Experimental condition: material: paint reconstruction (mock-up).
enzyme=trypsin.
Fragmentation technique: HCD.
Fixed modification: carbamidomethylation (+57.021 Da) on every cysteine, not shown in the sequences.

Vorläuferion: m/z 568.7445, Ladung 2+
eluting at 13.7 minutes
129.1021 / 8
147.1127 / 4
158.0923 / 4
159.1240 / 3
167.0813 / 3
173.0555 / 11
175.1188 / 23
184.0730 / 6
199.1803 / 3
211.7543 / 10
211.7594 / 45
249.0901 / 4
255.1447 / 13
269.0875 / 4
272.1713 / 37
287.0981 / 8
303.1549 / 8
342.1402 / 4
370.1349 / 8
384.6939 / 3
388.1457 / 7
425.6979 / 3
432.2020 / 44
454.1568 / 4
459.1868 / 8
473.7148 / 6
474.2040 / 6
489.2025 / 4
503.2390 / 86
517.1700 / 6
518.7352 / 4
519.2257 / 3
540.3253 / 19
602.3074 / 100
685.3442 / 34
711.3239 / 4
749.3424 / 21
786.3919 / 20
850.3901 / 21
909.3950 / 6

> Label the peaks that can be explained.
158.0923 [y1-NH3]; 173.0555 [b2]; 175.1188 [y1]; 249.0901 [TM[Oxidation] internal]; 255.1447 [y2-NH3]; 269.0875 [b3-H2O]; 272.1713 [y2]; 287.0981 [b3]; 370.1349 [b4-H2O]; 388.1457 [b4]; 425.6979 [y7^2]; 432.2020 [y3]; 473.7148 [y8-H2O^2]; 474.2040 [y8-NH3^2]; 503.2390 [y4]; 517.1700 [b5-H2O]; 602.3074 [y5]; 685.3442 [y6-CH4SO]; 749.3424 [y6]; 786.3919 [y7-CH4SO]; 850.3901 [y7]

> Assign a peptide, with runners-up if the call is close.
- DGNTM[Oxidation]VACPR [0.99]

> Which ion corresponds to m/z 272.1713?
The m/z 272.1713 peak is y2, meaning the last 2 residues (PR), charge 1+.

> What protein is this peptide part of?
Ovoinhibitor (SPINK5, P10184, Gallus gallus), residues 148 to 157.

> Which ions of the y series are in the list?
y1, y2, y3, y4, y5, y6 and y7.